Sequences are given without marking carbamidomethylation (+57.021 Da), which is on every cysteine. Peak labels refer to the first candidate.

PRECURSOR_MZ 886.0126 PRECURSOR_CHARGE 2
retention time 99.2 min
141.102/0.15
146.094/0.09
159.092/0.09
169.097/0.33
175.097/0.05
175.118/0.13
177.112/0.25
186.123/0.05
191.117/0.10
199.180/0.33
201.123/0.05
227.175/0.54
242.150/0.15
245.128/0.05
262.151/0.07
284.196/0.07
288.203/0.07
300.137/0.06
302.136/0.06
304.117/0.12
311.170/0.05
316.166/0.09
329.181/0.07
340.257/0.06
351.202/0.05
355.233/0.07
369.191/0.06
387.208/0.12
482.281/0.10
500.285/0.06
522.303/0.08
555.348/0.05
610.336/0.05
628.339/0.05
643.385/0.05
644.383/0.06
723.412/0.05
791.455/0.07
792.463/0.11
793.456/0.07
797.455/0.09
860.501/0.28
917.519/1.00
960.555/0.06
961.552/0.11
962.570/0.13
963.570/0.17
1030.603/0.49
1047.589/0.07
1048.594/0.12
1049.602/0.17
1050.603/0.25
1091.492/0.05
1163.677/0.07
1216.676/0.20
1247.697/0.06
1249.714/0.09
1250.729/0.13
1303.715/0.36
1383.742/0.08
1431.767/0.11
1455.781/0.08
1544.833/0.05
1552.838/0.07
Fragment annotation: immonium W (159.092); y(1)+ (175.118); a(2)+ (199.180); int(LS) (201.123); b(2)+ (227.175); int(IQ) (242.150); y(2)+ (262.151); int(IQS-H2O) (311.170); int(IQS) (329.181); b(3)+ (340.257); int(LIQ) (355.233); y(4)+ (522.303); b(5)+ (555.348); b(6)-H2O+ (723.412); y(7)+ (860.501); y(8)+ (917.519); y(9)+ (1030.603); y(10)+ (1216.676); b(11)+ (1249.714); y(11)+ (1303.715); y(12)+ (1431.767)
Candidates, best first:
* LLIQSWLGPLQFLSR	99%
PTMs: none | Elemental formula: C85H135N21O20 | Calculated mass: 1770.0192 Da | Precursor error: -4.8 ppm | Bond coverage: 10 of 14 | Measured neutral mass: 1770.011 Da | Termini: one end was not made by the enzyme

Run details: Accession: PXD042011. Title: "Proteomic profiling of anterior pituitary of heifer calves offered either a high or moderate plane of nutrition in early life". The sample was sourced from Bos taurus. The sample: material: anterior pituitary; time: 21 weeks of age. Peptides were generated by digestion with trypsin. Instrument = Q Exactive HF; fragmentation = HCD.